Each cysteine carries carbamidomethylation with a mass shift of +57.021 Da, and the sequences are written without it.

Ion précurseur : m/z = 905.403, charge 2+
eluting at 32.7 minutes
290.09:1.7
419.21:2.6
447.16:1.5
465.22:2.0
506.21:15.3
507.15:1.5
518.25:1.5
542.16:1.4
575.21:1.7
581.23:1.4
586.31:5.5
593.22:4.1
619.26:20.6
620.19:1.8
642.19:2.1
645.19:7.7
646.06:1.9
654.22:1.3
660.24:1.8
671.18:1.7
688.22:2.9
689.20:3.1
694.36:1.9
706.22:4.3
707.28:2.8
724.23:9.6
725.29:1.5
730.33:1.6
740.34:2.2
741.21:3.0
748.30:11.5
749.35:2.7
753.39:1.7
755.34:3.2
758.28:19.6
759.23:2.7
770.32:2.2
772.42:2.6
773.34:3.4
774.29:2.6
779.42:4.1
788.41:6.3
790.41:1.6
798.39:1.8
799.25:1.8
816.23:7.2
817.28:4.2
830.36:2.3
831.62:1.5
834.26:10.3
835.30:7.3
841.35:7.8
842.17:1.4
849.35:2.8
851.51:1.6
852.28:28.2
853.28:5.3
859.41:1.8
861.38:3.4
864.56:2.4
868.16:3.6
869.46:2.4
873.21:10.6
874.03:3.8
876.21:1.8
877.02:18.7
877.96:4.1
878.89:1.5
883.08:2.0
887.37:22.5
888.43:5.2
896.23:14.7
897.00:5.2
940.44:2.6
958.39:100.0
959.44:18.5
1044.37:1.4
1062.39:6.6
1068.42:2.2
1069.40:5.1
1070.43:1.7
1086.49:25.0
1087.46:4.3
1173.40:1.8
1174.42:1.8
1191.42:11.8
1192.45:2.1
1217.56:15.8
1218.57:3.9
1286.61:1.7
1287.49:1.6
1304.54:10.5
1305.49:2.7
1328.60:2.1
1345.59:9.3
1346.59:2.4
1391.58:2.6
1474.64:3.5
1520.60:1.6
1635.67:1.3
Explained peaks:
  290.09 y2
  419.21 y3
  506.21 y4
  619.26 y5
  748.30 y6
  861.38 y7
  958.39 y8
  1086.49 y9
  1217.56 y10
  1345.59 y11
  1474.64 y12
  788.41 y13++
  593.22 b5
  724.23 b6
  852.28 b7
  1062.39 b9
  1191.42 b10
  1304.54 b11
  1391.58 b12
  1520.60 b13
  1635.67 b14
  940.44 y8-H2O
  1068.42 y9-H2O
  1069.40 y9-NH3
  1328.60 y11-NH3
  706.22 b6-H2O
  834.26 b7-H2O
  896.23 precursor-H2O++
  507.15 y4 iso1
  620.19 y5 iso1
  725.29 b6 iso1
  749.35 y6 iso1
  853.28 b7 iso1
  959.44 y8 iso1
  1070.43 y9-NH3 iso1
  1087.46 y9 iso1
  1192.45 b10 iso1
  1218.57 y10 iso1
  1305.49 b11 iso1
  1346.59 y11 iso1
Sequences that fit:
* M[+15.9949]STEQMQPLELSEDR (99%)
Modifications: oxidation on M1 | Elemental formula: C72H120N20O30S2 | Matched intensity: 63% | Cleavages seen: 13 of 14

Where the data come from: Recorded for this sample: run type: standard; material: synthetic tryptic peptide pool. Mass spectrometer: Orbitrap Fusion ETD. Fragmentation method: CID. The fragment scans are low resolution (about ±0.5 m/z). Sample: chemically synthesised peptides.